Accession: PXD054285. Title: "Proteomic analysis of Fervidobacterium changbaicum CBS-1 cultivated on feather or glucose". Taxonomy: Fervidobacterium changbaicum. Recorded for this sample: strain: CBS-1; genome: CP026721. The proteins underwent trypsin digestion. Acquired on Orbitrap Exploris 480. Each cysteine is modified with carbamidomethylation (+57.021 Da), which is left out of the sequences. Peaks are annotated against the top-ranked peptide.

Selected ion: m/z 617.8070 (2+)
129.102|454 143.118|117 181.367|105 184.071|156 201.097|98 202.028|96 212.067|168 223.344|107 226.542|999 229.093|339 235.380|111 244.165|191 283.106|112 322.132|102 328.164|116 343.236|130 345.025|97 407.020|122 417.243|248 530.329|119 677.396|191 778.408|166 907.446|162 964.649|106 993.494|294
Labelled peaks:
y2: 244.165
y3: 343.236
y7: 778.408
y8: 907.446
b2: 229.093
b3: 328.164
y1-H2O: 129.102
b2-NH3: 212.067
a2: 201.097
Putative IDs: {"NNVESYANVPK": "99%"}
Modified residues: none; Theoretical neutral mass: 1233.5990 Da; Mass error: +0.4 ppm; Intensity explained: 37%; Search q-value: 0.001; Peptide ends: one end was not made by the enzyme